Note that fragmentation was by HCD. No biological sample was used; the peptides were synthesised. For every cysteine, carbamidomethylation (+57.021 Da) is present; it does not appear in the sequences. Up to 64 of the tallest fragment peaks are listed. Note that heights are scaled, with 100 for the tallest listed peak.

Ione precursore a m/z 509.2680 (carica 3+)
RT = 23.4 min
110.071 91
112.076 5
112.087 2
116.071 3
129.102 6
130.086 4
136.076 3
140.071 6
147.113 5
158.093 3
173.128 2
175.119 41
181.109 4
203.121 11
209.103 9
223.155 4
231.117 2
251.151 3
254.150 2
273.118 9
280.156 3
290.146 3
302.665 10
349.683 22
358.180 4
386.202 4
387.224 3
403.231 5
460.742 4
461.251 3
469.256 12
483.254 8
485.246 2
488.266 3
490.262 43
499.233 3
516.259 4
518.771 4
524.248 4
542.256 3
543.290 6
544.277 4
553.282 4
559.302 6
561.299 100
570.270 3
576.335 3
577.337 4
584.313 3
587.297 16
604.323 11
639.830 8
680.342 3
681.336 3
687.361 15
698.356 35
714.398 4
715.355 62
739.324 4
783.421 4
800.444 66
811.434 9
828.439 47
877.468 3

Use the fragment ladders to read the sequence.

Precursor neutral mass is 1524.782 Da (m/z 509.2680, charge state 3+).

y ions read from the C-terminal end; the starting point is water plus a proton (19.018):
y1 175.119: +156.101 = R
y2 290.146: +115.027 = D
y3 403.231: +113.085 = L/I
y4 490.262: +87.031 = S
y5 561.299: +71.037 = A
y6 698.356: +137.057 = H
y7 811.434: +113.078 = L/I
Mass difference, last y ion to MH+: 714.36 = a gap, not read here

The b series goes from the N-terminus, and its starting value is a proton (1.007):
b2 231.117: +230.110 = a mass that would fit E + T, or M + V
b4 516.259: +285.142 = a mass that would fit E + R, or V + W
b5 587.297: +71.038 = A
b6 715.355: +128.058 = Q
b7 828.439: +113.084 = L/I

So far the sequence reads <230.110><285.142>AQLHASLDR, with masses in place of the unread parts. L stands for leucine or isoleucine, which have the same mass.

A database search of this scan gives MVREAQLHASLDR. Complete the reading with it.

MV accounts for the 230.110 gap (calc. 230.109).
RE accounts for the 285.142 gap (calc. 285.144).
The peptide's calculated mass is 1524.783 Da.

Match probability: 99%
Annotated peaks:
mz,ion
110.071,imm H
112.087,imm R-NH3
158.093,y1-NH3
175.119,y1
181.109,int HA-CO
203.121,a2
209.103,int HA
223.155,int LH-CO
231.117,b2
251.151,int LH
273.118,y2-NH3
290.146,y2
349.683,y6++
358.180,b6++
386.202,y3-NH3
403.231,y3
461.251,y8-H2O++
483.254,b8++
485.246,int REAQ
488.266,a4
490.262,y4
499.233,b4-NH3
516.259,b4
518.771,b9++
543.290,y5-H2O
544.277,y5-NH3
553.282,b10-H2O++
559.302,a5
561.299,y5
570.270,b5-NH3
587.297,b5
639.830,y11-NH3++
680.342,y6-H2O
681.336,y6-NH3
687.361,a6
698.356,y6
715.355,b6
800.444,a7
811.434,y7
828.439,b7